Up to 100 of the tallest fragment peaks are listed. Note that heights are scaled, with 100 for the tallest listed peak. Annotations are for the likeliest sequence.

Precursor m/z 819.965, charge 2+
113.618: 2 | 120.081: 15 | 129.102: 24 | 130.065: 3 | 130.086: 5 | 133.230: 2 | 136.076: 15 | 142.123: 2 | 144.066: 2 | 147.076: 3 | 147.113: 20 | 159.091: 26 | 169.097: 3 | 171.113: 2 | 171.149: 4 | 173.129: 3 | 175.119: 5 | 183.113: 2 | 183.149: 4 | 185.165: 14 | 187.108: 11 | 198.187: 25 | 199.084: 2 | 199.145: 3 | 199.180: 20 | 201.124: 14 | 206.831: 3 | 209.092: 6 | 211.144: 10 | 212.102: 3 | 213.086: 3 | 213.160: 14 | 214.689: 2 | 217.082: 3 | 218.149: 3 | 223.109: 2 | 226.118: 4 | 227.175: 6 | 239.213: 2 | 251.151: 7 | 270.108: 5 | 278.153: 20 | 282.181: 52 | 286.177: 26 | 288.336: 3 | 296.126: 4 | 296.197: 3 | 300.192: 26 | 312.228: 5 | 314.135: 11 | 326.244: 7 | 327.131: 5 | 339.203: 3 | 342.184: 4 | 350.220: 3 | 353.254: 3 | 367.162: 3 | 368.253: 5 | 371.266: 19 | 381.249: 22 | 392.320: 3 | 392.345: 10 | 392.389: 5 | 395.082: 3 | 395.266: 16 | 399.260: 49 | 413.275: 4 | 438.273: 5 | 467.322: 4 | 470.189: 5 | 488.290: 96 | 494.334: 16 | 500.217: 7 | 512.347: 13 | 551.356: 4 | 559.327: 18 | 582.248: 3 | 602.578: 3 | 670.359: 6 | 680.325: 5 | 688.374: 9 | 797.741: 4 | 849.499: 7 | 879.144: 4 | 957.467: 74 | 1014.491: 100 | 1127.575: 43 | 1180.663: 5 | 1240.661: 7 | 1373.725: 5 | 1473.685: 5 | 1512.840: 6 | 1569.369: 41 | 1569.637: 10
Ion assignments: 147.113: y1 +K, 278.153: y2 +M, 488.290: y4 +PI, 559.327: y5 +A, 688.374: y6 +E, 957.467: y9 +PGD, 1014.491: y10 +G, 1127.575: y11 +L, 1240.661: y12 +I, 201.124: b2 +IS, 300.192: b3 +V, 399.260: b4 +V, 512.347: b5 +I, 129.102: y1-H2O, 130.086: y1-NH3, 183.113: b2-H2O, 282.181: b3-H2O, 381.249: b4-H2O, 494.334: b5-H2O, 173.129: a2, 371.266: a4, 169.097: int(AP), 171.113: int(LG), 171.149: int(VV-CO), 183.149: int(PI-CO), 185.165: int(VI-CO), 187.108: int(SV), 199.145: int(VV), 199.180: int(IL-CO), 211.144: int(PI), 212.102: int(GPG), 213.160: int(VI), 227.175: int(IL), 270.108: int(PGD), 286.177: int(SVV), 312.228: int(VVI), 326.244: int(VIL), 327.131: int(GPGD), 342.184: int(PIM), 470.189: int(PGDEA)
ID: ISVVILGPGDEAPIMK
Match probability: 90%
Other candidates: none close
Modified residues: none | Calculated mass: 1637.9062 Da | Bond coverage: 11 of 15 | Residues whose order the peaks leave open: I1-S2, P8-D10, P13-I14

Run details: organism=Schistosoma mansoni. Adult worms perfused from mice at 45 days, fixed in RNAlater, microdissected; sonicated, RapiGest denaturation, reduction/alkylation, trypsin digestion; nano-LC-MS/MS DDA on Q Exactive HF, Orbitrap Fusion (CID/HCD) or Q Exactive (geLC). Cleaved with trypsin.